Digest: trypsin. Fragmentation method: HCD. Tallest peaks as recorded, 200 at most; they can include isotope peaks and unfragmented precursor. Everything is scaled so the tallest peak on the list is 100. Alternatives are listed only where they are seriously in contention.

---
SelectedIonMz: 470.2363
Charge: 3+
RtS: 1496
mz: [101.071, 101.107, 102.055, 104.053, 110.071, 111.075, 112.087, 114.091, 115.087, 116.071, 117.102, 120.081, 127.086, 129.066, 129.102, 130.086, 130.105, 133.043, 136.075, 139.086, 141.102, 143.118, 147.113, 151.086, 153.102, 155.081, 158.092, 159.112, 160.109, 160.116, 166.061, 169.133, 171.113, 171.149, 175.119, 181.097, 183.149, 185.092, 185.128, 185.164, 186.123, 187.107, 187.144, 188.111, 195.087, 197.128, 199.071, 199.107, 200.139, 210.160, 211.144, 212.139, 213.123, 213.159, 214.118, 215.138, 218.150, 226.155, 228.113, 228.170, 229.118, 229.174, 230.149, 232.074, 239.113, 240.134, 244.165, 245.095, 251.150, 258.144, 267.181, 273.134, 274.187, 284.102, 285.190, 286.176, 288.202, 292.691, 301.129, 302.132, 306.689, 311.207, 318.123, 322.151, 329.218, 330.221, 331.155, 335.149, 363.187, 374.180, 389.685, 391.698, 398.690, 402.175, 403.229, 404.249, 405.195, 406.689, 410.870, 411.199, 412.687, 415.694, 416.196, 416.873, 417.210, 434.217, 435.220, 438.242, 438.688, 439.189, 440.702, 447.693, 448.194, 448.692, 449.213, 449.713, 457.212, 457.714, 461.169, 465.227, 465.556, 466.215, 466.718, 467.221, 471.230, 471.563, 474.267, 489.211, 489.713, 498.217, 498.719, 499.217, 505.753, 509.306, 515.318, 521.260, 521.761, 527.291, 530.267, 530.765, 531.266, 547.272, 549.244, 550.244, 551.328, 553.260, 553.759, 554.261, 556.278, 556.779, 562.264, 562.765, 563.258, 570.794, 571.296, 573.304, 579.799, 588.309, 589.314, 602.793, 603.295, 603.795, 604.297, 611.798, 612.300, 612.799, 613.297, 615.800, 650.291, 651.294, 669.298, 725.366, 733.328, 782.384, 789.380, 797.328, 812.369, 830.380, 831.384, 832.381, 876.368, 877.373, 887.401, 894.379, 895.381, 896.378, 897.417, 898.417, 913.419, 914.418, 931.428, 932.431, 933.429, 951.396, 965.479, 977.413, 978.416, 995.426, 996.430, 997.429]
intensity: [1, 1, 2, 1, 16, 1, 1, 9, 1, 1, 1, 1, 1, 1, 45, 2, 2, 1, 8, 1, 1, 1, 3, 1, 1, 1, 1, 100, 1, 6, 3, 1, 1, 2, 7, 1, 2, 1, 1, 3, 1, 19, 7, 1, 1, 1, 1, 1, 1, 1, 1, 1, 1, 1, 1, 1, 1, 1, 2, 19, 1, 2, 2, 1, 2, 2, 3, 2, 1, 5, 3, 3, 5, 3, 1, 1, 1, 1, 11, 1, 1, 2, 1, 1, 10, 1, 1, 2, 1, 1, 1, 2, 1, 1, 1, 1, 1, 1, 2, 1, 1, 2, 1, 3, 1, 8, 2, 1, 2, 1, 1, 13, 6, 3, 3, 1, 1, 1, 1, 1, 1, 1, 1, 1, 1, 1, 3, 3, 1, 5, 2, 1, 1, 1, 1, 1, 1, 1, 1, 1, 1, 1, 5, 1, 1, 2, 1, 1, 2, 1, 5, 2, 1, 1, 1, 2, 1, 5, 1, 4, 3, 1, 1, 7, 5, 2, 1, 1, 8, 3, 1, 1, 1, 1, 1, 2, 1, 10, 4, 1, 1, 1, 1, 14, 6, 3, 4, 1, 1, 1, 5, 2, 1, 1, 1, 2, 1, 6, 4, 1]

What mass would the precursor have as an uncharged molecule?
By the relation M = (m/z − 1.00728) × 3, M is 1407.687 Da.

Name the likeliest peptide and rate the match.
SVVKTPM[+15.9949]TDVC[+57.0215]R (99%)

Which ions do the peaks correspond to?
159.112 (a2), 187.107 (b2), 228.170 (internal-VK), 894.379 (y7), 447.693 (y7^2), 329.218 (internal-VKT), 830.380 (y7-CH4SO), 650.291 (y5), 434.217 (y3), 611.798 (y10^2), 175.119 (y1), 995.426 (y8), 895.381 (y7 M+1), 160.116 (a2 M+1), 448.194 (y7^2 M+1), 931.428 (y8-CH4SO), 612.300 (y10^2 M+1), 562.264 (y9^2), 549.244 (y4), 498.217 (y8^2), 831.384 (y7-CH4SO M+1), 602.793 (y10-H2O^2), 996.430 (y8 M+1), 489.211 (y8-H2O^2), 896.378 (y7 M+2), 651.294 (y5 M+1), 603.295 (y10-H2O^2 M+1), 448.692 (y7^2 M+2), 438.688 (y7-H2O^2), 562.765 (y9^2 M+1), 335.149 (y2), 612.799 (y10^2 M+2), 553.260 (y9-H2O^2), 415.694 (y7-CH4SO^2), 977.413 (y8-H2O), 230.149 (internal-KT), 311.207 (internal-VKT-H2O), 932.431 (y8-CH4SO M+1), 498.719 (y8^2 M+1), 229.174 (internal-VK M+1), 245.095 (internal-PM[+15.9949]), 797.328 (y6), 435.220 (y3 M+1), 876.368 (y7-H2O), 133.043 (C(cam) immonium), 330.221 (internal-VKT M+1), 188.111 (b2 M+1), 603.795 (y10-H2O^2 M+2), 466.215 (y8-CH4SO^2), 579.799 (y10-CH4SO^2), 416.196 (y7-CH4SO^2 M+1), 515.318 (b5), 318.123 (y2-NH3), 489.713 (y8-H2O^2 M+1), 553.759 (y9-H2O^2 M+1), 158.092 (y1-NH3), 499.217 (y8^2 M+2), 181.097 (internal-TP-H2O), 212.139 (internal-KT-H2O), 978.416 (y8-H2O M+1), 439.189 (y7-H2O^2 M+1), 306.689 (b6^2), 832.381 (y7-CH4SO M+2), 550.244 (y4 M+1), 997.429 (y8 M+2), 554.261 (y9-H2O^2 M+2), 171.113 (internal-TP-CO), 733.328 (y6-CH4SO), 530.267 (y9-CH4SO^2), 877.373 (y7-H2O M+1), 104.053 (M immonium), 199.107 (internal-TP), 112.087 (R-NH3 immonium), 933.429 (y8-CH4SO M+2), 461.169 (internal-PM[+15.9949]TD), 613.297 (y10^2 M+3), 530.765 (y9-CH4SO^2 M+1), 531.266 (y9-CH4SO^2 M+2), 467.221 (y8-CH4SO^2 M+2), 604.297 (y10-H2O^2 M+3), 286.176 (b3), 466.718 (y8-CH4SO^2 M+1), 101.107 (K immonium)